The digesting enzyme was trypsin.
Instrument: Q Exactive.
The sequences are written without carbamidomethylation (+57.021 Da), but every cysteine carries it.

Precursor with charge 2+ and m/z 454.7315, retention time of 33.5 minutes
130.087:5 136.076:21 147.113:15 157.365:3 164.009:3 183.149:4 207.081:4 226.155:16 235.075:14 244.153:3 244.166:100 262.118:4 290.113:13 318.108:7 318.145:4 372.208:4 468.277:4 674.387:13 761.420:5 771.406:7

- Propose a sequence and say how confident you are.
  M(ox)SGYPLPK (0.99)

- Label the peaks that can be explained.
  147.113 y1 | 244.166 y2 | 674.387 y6 | 761.420 y7 | 235.075 b2 | 130.087 y1-NH3 | 226.155 y2-H2O | 372.208 y7-H2O++ | 207.081 a2 | 318.145 int. GYP | 136.076 imm(Y)

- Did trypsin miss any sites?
  No, none.

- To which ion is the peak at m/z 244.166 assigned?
  m/z 244.166 corresponds to y2, i.e. the last 2 residues (PK), charge 1+.

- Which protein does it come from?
  Titin (Ttn, A2ASS6), residues 1316 to 1323.

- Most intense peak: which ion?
  Peak at m/z 244.166, assigned y2: the last 2 residues (PK), charge 1+.